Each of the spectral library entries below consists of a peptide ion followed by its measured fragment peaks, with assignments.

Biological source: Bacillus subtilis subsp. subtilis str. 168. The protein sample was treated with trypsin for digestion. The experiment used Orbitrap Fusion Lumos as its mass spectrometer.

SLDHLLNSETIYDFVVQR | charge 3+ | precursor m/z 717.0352
175.119 11 y1
178.280 32
187.144 6
200.103 8
242.150 8
303.178 14 y2
402.246 28 y3
451.708 11
463.740 15 y7 2+
501.315 23 y4
505.250 7 b9 2+
533.304 8
537.765 7
546.770 19 b10-H2O 2+
555.775 19 b10 2+
559.294 9
566.293 6 b5
581.269 9
589.313 9
603.312 29 b11-H2O 2+
612.317 9 b11 2+
632.327 12
638.314 7
648.383 36 y5
650.794 9
659.798 17
672.887 7
679.377 7 b6
680.374 10
680.822 13
685.799 7
693.846 10 b12 2+
698.329 7
702.343 19
707.335 41
711.031 12 parent-H2O 3+
711.367 21 parent-NH3 3+
751.362 19 b13 2+
763.410 72 y6
788.431 6
793.420 10 b7
805.438 6
824.895 6 b14 2+
825.400 11 b14 2+ M+1
874.431 7 b15 2+
914.400 6
915.401 8
926.473 100 y7
986.441 8
1009.495 12 b9
1039.556 13 y8
1092.532 30 b10-H2O
1110.542 33 b10
1118.488 6
1119.493 18
1140.602 12 y9
1190.529 15
1205.615 7 b11-H2O
1223.626 20 b11
1232.576 17
1263.646 6
1301.568 6
1304.613 6
1318.586 7
Confidence: 99%

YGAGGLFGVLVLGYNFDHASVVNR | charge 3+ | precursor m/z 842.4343
175.119 3 y1
178.280 30
221.092 7 b2
233.165 5 int(LF-CO)
261.160 5 int(LF)
270.181 6 int(GVL)
292.129 4 b3
297.174 3
356.192 4
378.177 3
388.230 5 y3
390.202 4
446.277 4
491.262 10 a6
503.263 3
519.257 6 b6
541.335 8
574.332 7 y5
579.787 3 y10 2+
645.370 8 y6
648.315 4 b7-H2O
661.318 3 y11 2+
666.326 3 b7
689.830 12 y12 2+
718.433 3
746.371 12 y13 2+
782.076 3
782.426 7 y7
786.080 3
788.409 3
792.081 7
795.905 15 y14 2+
798.083 21
801.088 5
806.756 15
812.759 100
824.414 10
829.711 3
836.727 3
836.768 10 parent-NH3 3+
838.409 3
852.447 15 y15 2+
852.949 19 y15 2+ M+1
897.454 5 y8
902.482 6
930.493 26 y17 2+
946.450 7
980.483 5
996.007 4
1004.028 33 y18 2+
1011.970 7
1060.568 5 y19 2+
1068.515 6
1072.526 7
1089.080 6 y20 2+
1117.592 10 y21 2+
1132.604 6
1133.033 13
1158.569 6 y10
1182.125 7
1321.625 3 y11
1378.652 12 y12
1491.737 11 y13
1590.811 3 y14
Confidence: 99%

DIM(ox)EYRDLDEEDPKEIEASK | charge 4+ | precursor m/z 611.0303
129.102 7 y1-H2O
178.281 31
201.123 74 a2
226.155 4 int(PK)
229.118 15 b2
234.145 4 y2
245.077 4 int(DE)
299.062 3
305.182 3 y3
355.070 12
376.154 4 b3
402.727 3 y7 2+
412.684 5 b6 2+
451.253 98 y8 2+
466.237 2
505.197 3 b4
512.742 3
554.003 5 y18 4+
554.255 4 y18 4+ M+1
571.289 2
573.287 2 y10 2+
582.273 5 y19 4+
582.523 4 y19 4+ M+1
582.775 5 y19 4+ M+2
592.289 5
606.779 5 parent-NH3 4+
637.809 5 y11 2+
640.820 2
645.812 3
646.309 13 y16 3+
646.978 8
648.774 3 b10 2+
656.754 5
659.634 4
676.351 11 y6
683.653 2
689.323 15 y17 3+
689.657 24 y17 3+ M+1
695.322 8 y12 2+
697.865 2
711.663 3
713.295 3 b11 2+
717.001 9
729.807 3
738.335 100 y18 3+
738.808 4
747.702 4
757.340 2
758.022 2
770.808 9 b12 2+
779.357 23
804.443 3 y7
805.449 3
809.881 4
939.385 4 b7
1036.421 4
1052.468 5 b8
1165.463 5
1167.495 2 b9
1197.471 3
1248.496 4
1312.497 11
1371.792 3
1768.732 3
Confidence: 99%

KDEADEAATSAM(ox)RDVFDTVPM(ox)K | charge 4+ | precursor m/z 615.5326
120.081 15 imm(F)
129.102 7 y1-H2O
137.650 7
173.925 7
178.277 27
178.282 85
200.176 13
201.123 9 int(TV)
289.167 8
391.201 59 y3
415.680 9 b8 2+
427.210 10 y7 2+
449.772 22
458.563 8
466.204 14 b9 2+
500.715 11 b10-H2O 2+
502.138 8
512.216 9
520.382 8
532.265 7
559.236 18 b5
567.942 7
585.263 11 b16 3+
591.316 15 y5
592.592 9
595.281 20
596.378 11
606.528 16
606.777 37
609.305 10
611.030 64 parent-H2O 4+
611.281 100 parent-NH3 4+
611.531 90 parent-NH3 4+ M+1
617.603 8
633.983 8
655.656 8
657.286 15 b18 3+
684.641 10
686.328 14
688.279 25 b6
690.283 10
701.866 8
706.346 25 y6
721.347 13 y12 2+
721.846 17 y12 2+ M+1
732.859 9 y13-CH4SO 2+
754.324 8 b14 2+
759.317 27 b7
764.860 44 y13 2+
791.431 8
800.741 7
803.855 18 b15 2+
804.356 28 b15 2+ M+1
806.885 10
815.387 28 y14 2+
815.886 34 y14 2+ M+1
830.353 27 b8
841.901 15 y15-H2O 2+
850.902 16 y15 2+
874.421 11
948.518 23
985.928 9
1058.461 11
1060.461 9
Confidence: 99%